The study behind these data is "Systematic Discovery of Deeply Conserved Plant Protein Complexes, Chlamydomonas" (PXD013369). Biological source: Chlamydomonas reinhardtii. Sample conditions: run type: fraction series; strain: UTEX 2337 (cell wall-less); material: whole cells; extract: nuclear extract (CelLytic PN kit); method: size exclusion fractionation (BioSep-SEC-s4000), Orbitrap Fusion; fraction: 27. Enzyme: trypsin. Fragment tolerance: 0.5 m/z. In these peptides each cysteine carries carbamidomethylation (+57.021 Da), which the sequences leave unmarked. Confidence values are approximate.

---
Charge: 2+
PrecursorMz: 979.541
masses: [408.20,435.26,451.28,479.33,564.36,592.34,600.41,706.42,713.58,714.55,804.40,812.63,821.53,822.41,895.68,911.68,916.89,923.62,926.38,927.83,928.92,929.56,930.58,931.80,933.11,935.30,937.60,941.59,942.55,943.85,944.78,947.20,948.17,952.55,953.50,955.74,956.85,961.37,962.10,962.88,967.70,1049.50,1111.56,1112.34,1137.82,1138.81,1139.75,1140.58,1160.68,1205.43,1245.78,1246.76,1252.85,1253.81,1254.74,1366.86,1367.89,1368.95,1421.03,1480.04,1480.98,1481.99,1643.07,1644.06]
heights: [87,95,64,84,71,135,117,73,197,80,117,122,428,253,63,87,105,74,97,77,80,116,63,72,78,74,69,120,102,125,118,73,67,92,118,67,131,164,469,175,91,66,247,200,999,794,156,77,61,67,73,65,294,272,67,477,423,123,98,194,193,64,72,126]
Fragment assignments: a_4 at 451.28, b_4 at 479.33, a_5 at 564.36, b_5 at 592.34, y_5 at 600.41, b_6 at 706.42, y_6 at 713.58, y_6+i at 714.55, b_7-NH3 at 804.40, y_7 at 812.63, b_7 at 821.53, b_7+i at 822.41, y_15(2+) at 895.68, y_8-H2O at 923.62, y_16-H2O(2+) at 935.30, y_8 at 941.59, y_10 at 1137.82, y_10+i at 1138.81, b_11 at 1245.78, b_11+i at 1246.76, y_11 at 1252.85, y_11+i at 1253.81, y_12 at 1366.86, y_12+i at 1367.89, y_13 at 1480.04, y_13+i at 1480.98, y_14 at 1643.07
Call: APFYLNDPVEVLQLLAR
ID confidence: 99%
Matched intensity: 59%
Cleavages seen: 10 of 16
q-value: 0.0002
Protein match: Uncharacterized protein (CHLRE_06g278221v5, A0A2K3DP79)
Protein's organism: Chlamydomonas reinhardtii
Residues the ladder does not order: A1-P2, P8-V9, Q13-R17